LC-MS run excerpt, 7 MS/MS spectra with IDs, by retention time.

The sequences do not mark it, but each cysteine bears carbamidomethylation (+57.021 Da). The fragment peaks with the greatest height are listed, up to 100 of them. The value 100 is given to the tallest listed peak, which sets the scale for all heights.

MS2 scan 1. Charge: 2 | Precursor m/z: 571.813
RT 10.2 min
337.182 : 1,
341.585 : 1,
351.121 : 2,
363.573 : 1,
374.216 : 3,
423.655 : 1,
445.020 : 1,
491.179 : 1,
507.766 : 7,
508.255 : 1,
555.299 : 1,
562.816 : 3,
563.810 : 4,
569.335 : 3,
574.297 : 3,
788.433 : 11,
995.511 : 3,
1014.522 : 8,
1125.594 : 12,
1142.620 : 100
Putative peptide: KPETIAEAQR (highly likely, 90%)
Bond coverage: 4 of 9
Identified fragments:
m/z 337.182: b3-H2O
m/z 374.216: y3
m/z 507.766: y9^2
m/z 562.816: p-H2O^2
m/z 569.335: b5
m/z 574.297: y5
m/z 788.433: y7
m/z 1014.522: y9
m/z 1142.620: p

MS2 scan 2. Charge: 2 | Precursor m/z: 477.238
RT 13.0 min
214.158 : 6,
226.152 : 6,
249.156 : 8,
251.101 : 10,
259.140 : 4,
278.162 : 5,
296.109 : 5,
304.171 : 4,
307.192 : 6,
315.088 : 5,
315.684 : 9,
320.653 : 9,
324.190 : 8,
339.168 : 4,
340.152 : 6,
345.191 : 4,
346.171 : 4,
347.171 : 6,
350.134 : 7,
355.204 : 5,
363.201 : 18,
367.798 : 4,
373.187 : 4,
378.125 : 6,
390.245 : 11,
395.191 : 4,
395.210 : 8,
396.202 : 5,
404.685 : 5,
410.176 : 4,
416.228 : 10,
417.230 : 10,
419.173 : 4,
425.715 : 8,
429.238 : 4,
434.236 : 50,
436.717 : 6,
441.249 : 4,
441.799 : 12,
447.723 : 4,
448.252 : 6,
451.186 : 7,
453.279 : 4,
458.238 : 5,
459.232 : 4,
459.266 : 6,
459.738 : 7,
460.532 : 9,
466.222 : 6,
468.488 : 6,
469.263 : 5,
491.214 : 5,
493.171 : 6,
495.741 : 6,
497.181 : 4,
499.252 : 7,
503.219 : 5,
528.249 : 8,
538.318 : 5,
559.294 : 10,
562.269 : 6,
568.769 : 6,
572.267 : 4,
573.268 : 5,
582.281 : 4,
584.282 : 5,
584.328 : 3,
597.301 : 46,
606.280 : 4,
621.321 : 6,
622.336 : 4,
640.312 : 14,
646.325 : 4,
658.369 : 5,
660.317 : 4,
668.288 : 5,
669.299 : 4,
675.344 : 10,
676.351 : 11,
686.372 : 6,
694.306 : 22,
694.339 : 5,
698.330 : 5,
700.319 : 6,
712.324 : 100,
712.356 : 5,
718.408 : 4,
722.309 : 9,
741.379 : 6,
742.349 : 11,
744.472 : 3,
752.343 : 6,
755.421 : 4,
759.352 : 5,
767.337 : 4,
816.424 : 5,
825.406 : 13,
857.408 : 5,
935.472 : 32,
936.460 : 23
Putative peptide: QIDYATSR (almost certain, 99%)
Bond coverage: 5 of 7
Identified fragments:
m/z 214.158: a2
m/z 339.168: b3-H2O
m/z 340.152: b3-NH3
m/z 345.191: y3-H2O
m/z 346.171: y3-NH3
m/z 350.134: DYA internal
m/z 363.201: y3
m/z 416.228: y4-H2O
m/z 434.236: y4
m/z 451.186: DYAT internal
m/z 503.219: b4-NH3
m/z 573.268: b5-H2O
m/z 597.301: y5
m/z 694.306: y6-H2O
m/z 712.324: y6
m/z 825.406: y7

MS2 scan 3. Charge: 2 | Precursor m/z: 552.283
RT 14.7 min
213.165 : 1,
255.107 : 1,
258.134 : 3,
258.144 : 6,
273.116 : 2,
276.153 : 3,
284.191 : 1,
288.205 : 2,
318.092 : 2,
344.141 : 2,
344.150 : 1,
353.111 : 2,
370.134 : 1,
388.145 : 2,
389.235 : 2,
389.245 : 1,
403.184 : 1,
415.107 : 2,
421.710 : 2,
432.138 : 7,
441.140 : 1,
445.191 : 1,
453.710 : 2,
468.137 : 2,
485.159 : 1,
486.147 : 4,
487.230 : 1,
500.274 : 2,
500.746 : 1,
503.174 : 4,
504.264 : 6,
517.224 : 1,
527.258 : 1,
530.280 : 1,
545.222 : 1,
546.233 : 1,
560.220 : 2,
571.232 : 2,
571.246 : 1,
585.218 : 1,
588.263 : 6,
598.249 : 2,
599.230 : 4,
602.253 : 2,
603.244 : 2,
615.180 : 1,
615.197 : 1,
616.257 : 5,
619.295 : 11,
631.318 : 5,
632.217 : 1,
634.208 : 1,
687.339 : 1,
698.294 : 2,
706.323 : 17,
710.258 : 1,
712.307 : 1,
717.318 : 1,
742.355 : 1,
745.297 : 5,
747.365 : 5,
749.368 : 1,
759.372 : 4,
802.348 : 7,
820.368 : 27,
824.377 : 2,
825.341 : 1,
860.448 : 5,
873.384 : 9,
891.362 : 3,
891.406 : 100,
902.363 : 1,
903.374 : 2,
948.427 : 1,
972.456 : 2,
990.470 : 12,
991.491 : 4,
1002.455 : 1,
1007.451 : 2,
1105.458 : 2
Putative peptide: IVANSDDIEK (almost certain, 99%)
Bond coverage: 8 of 9
Identified fragments:
m/z 255.107: ANS-H2O internal
m/z 258.144: y2-H2O
m/z 273.116: ANS internal
m/z 276.153: y2
m/z 318.092: SDD internal
m/z 344.141: DDI internal
m/z 388.145: ANSD internal
m/z 389.235: y3
m/z 432.138: NSDD internal
m/z 487.230: y9-NH3^2
m/z 504.264: y4
m/z 619.295: y5
m/z 698.294: b7-NH3
m/z 706.323: y6
m/z 802.348: y7-H2O
m/z 820.368: y7
m/z 873.384: y8-H2O
m/z 891.406: y8
m/z 972.456: y9-H2O
m/z 990.470: y9

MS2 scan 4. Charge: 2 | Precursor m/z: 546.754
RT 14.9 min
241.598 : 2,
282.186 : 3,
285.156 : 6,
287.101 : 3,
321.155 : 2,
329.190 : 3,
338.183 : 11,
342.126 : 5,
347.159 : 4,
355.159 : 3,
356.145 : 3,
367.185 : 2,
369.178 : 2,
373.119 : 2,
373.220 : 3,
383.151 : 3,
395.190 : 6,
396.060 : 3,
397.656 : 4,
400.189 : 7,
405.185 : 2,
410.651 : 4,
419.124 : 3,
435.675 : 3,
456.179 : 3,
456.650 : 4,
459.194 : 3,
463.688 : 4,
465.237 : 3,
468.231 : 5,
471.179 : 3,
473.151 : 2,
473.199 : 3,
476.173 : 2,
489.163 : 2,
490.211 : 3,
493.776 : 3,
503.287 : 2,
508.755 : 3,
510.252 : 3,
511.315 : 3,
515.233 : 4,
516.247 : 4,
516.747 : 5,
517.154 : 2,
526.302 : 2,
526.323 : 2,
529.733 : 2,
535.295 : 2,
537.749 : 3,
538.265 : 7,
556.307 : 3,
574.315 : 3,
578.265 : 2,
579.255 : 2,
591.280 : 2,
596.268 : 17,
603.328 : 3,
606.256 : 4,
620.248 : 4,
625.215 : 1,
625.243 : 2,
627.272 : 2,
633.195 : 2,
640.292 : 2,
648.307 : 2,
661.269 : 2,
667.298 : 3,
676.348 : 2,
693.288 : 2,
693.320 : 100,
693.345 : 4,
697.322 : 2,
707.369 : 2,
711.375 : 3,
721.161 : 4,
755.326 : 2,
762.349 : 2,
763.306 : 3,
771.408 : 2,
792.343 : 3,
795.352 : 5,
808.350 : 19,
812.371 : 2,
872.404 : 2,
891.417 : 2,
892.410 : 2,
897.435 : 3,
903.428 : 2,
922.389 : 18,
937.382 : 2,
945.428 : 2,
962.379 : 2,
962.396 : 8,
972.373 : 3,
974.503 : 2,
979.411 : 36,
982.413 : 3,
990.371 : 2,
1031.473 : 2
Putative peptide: LGNDPEEYR (almost certain, 99%)
Bond coverage: 6 of 8
Identified fragments:
m/z 285.156: b3
m/z 287.101: GND internal
m/z 321.155: y2-NH3
m/z 338.183: y2
m/z 347.159: y5^2
m/z 356.145: PEE internal
m/z 383.151: b4-NH3
m/z 400.189: b4
m/z 490.211: y8^2
m/z 537.749: p-H2O^2
m/z 578.265: y4-H2O
m/z 596.268: y4
m/z 693.320: y5
m/z 755.326: b7
m/z 808.350: y6
m/z 922.389: y7
m/z 962.379: y8-NH3
m/z 979.411: y8

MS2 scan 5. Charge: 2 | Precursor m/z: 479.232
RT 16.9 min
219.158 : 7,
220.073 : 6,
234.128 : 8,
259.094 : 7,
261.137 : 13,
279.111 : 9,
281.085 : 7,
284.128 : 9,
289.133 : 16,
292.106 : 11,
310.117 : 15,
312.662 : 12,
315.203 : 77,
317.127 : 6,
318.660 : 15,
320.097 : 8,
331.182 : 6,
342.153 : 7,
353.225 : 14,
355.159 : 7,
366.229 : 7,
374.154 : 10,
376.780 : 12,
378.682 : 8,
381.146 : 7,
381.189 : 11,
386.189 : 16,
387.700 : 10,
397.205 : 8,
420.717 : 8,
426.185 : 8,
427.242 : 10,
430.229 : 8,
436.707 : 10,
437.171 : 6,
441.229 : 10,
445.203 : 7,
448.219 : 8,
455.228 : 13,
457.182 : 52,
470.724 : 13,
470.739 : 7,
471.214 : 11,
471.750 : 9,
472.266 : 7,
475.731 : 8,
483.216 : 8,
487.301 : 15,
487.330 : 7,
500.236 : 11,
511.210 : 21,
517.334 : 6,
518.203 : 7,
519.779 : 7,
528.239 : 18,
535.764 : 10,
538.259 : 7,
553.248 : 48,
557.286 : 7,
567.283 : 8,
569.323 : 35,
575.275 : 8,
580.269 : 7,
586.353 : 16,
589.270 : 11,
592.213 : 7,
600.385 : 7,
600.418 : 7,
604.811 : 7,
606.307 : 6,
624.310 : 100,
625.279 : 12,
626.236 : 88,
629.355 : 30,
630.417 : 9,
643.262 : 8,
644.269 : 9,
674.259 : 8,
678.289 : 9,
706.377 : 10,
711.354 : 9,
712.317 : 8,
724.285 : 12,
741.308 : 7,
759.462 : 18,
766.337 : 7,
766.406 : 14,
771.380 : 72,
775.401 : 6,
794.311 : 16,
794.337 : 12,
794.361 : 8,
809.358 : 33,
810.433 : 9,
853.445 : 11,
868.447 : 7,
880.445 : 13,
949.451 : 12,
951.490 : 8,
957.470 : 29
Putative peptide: WFGHDPAK (almost certain, 99%)
Bond coverage: 5 of 7
Identified fragments:
m/z 310.117: GHD internal
m/z 312.662: y6^2
m/z 315.203: y3
m/z 386.189: y7^2
m/z 430.229: y4
m/z 457.182: FGHD internal
m/z 470.724: p-NH3^2
m/z 500.236: a4
m/z 528.239: b4
m/z 567.283: y5
m/z 606.307: y6-H2O
m/z 624.310: y6
m/z 643.262: b5
m/z 771.380: y7

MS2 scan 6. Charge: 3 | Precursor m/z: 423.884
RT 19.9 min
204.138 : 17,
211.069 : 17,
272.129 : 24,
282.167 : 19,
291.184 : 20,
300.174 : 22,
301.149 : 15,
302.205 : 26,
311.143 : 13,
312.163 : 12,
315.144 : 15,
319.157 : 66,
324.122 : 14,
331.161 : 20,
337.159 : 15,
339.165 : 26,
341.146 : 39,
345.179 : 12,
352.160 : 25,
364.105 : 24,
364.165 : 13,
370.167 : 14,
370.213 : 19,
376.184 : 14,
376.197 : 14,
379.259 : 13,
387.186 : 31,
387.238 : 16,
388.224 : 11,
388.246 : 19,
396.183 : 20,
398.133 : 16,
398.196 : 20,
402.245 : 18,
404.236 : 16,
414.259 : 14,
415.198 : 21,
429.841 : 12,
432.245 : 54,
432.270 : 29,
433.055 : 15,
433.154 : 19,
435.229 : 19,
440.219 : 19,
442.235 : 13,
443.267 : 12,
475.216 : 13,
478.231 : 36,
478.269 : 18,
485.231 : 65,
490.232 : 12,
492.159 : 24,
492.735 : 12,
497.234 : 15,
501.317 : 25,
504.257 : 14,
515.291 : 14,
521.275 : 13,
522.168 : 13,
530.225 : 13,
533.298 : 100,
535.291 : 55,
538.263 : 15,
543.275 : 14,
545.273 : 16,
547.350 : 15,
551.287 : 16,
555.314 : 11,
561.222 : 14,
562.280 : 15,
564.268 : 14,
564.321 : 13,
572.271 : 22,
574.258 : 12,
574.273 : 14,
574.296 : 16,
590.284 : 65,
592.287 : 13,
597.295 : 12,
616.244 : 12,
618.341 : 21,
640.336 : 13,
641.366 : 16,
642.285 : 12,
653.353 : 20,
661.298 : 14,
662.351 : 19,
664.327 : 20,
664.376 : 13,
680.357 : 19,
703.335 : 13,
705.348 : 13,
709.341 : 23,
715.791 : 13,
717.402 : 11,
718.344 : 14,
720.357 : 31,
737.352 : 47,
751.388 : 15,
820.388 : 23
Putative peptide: SDKTASFTLDGK (almost certain, 99%)
Bond coverage: 6 of 11
Identified fragments:
m/z 204.138: y2
m/z 301.149: y3-H2O
m/z 319.157: y3
m/z 331.161: b3
m/z 345.179: DKT internal
m/z 387.186: TLDG internal
m/z 388.224: KTAS internal
m/z 432.245: y4
m/z 485.231: b5-H2O
m/z 515.291: y5-H2O
m/z 533.298: y5
m/z 572.271: b6-H2O
m/z 590.284: b6
m/z 662.351: y6-H2O
m/z 680.357: y6
m/z 737.352: b7
m/z 820.388: b8-H2O

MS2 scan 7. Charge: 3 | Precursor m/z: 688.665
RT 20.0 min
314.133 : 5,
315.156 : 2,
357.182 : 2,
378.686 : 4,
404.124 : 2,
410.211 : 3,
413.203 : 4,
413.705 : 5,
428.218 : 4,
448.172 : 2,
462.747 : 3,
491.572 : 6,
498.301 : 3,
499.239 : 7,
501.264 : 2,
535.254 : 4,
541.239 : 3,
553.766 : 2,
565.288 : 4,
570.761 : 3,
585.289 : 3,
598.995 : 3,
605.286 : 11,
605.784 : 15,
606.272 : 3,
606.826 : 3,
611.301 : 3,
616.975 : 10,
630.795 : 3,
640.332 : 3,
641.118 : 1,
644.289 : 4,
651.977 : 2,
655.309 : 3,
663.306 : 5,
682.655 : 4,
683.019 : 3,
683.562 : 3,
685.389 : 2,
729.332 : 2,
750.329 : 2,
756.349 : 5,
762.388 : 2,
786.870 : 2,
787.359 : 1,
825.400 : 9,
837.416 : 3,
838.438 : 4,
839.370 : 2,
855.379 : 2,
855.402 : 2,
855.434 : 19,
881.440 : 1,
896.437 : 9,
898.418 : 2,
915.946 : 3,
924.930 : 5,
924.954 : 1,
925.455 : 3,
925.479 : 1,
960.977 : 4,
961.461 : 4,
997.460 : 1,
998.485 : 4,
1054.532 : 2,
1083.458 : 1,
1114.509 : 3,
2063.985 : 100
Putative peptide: GSAPARTDVPDTAFDACGKK (highly likely, 90%)
Bond coverage: 7 of 19
Identified fragments:
m/z 314.133: PDT internal
m/z 378.686: b8^2
m/z 404.124: DACG internal
m/z 413.203: y7^2
m/z 428.218: b9^2
m/z 499.239: y9^2
m/z 605.286: y11^2
m/z 605.784: y11^2 isotope
m/z 611.301: b13-H2O^2
m/z 682.655: p-H2O^3
m/z 756.349: b8
m/z 786.870: b16^2
m/z 825.400: y7
m/z 837.416: b9-H2O
m/z 855.434: b9
m/z 896.437: y8
m/z 915.946: y17-H2O^2
m/z 924.954: y17^2
m/z 925.455: y17^2 isotope
m/z 997.460: y9
m/z 2063.985: p

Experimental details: Sample species: Brucella abortus. Cells lysed with DDM buffer and sonicated; avidin blocking; MpcA-StrepTag affinity purification on MagStrep XT beads; FASP tryptic digestion; LC-MS/MS on a timsTOF Pro. Sample details: material: cell lysate; extract: Strep-tag affinity pull-down of MpcA (MagStrep XT beads). The protease here was trypsin. Tandem mass spectra were obtained on timsTOF Pro.